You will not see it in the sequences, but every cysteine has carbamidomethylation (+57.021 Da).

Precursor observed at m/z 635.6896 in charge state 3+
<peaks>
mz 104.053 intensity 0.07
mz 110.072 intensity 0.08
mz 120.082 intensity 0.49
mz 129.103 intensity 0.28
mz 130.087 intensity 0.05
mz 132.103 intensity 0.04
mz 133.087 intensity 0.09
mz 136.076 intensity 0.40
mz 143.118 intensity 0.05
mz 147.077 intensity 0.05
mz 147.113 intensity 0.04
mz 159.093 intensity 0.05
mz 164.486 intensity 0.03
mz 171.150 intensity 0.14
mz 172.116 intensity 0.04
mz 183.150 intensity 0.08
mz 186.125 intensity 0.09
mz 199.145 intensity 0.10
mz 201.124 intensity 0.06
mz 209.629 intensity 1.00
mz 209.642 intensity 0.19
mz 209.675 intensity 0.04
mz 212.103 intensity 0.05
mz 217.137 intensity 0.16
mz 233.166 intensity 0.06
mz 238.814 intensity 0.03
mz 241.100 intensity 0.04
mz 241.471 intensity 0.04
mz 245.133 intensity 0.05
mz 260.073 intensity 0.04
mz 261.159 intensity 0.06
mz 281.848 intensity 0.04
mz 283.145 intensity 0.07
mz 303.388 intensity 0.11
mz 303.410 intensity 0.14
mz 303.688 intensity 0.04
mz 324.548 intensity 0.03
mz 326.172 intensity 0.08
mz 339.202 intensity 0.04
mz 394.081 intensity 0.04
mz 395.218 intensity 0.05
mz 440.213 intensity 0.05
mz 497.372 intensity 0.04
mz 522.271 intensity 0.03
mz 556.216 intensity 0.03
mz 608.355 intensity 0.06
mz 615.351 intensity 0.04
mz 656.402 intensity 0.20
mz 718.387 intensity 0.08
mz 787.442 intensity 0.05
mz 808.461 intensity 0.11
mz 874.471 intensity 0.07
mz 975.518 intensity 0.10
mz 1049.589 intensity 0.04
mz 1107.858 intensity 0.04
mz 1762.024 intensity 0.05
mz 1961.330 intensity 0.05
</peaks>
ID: MLSGLLTTITSMPLDIAK (fairly high)
Theoretical neutral mass: 1904.0363 Da; Error: +5.6 ppm; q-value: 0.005; Protein match: Mitochondrial 2-oxoglutarate/malate carrier protein (Dmel\CG1907, Q9VAJ9); Protein's organism: Drosophila melanogaster; Measured neutral mass: 1904.047 Da; Cleavage: one end was not made by the enzyme
Identified fragments: M immonium (104.053), y1-H2O (129.103), y1-NH3 (130.087), y1 (147.113), y2-NH3 (201.124), a2 (217.137), b2 (245.133), b6 (615.351), y6 (656.402), y7 (787.442), y8 (874.471), y9 (975.518)

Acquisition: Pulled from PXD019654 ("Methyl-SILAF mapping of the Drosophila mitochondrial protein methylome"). organism=Drosophila melanogaster. Protease used: trypsin. Fragmentation: HCD.